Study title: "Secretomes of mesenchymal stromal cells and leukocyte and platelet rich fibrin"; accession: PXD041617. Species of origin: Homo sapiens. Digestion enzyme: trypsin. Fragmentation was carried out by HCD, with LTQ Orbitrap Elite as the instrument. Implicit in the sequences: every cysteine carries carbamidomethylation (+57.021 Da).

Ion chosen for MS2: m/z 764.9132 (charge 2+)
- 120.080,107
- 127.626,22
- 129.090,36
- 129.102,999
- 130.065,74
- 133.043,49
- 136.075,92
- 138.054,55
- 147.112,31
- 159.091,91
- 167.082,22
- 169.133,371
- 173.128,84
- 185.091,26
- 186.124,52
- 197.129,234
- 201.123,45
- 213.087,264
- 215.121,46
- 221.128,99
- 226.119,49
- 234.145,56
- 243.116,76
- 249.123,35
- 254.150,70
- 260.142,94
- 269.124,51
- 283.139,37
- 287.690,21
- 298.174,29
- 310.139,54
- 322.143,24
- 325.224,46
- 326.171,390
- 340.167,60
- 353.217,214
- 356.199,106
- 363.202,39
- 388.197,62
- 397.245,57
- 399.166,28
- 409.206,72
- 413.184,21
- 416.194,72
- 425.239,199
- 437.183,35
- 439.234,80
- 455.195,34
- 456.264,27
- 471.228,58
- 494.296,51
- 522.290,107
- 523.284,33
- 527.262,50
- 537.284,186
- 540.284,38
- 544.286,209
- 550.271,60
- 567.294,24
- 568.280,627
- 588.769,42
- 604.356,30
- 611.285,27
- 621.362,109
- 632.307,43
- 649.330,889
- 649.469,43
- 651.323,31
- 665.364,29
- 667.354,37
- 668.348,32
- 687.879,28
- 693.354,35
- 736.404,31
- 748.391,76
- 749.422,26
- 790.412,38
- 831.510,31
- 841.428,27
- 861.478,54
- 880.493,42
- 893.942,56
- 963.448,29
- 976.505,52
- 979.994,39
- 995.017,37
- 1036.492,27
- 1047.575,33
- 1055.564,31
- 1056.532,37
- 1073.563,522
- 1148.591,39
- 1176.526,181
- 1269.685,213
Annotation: 120.080 is immonium F, 234.145 is y2+, 243.116 is b2-NH3+, 254.150 is internal VPG, 260.142 is b2+, 269.124 is internal PGN, 325.224 is internal KPV, 326.171 is internal PDL, 340.167 is b3-NH3+, 363.202 is y3-H2O+, 409.206 is internal PVPD, 416.194 is internal PGNF, 425.239 is internal VPDL, 439.234 is b4-NH3+, 456.264 is b4+, 522.290 is internal PVPDL, 537.284 is y10++, 544.286 is internal PGNFK, 621.362 is internal PVPDLV, 632.307 is y6-NH3+, 649.330 is y6+, 651.323 is b6-NH3+, 668.348 is b6+, 748.391 is y7+, 861.478 is y8+, 880.493 is b8+, 976.505 is y9+, 1055.564 is y10-H2O+, 1056.532 is y10-NH3+, 1073.563 is y10+, 1269.685 is y12+
Interpretation: MKPVPDLVPGNFKS (prob. 98%)
PTMs: none | Mass error: -0.1 ppm | Explained intensity: 43% | Cleavages seen: 7 of 13 | Protein's organism: Homo sapiens | Measured neutral mass: 1527.812 Da | Order not fixed by the main ion series: M1-K2, P3-V4, P9-F12, K13-S14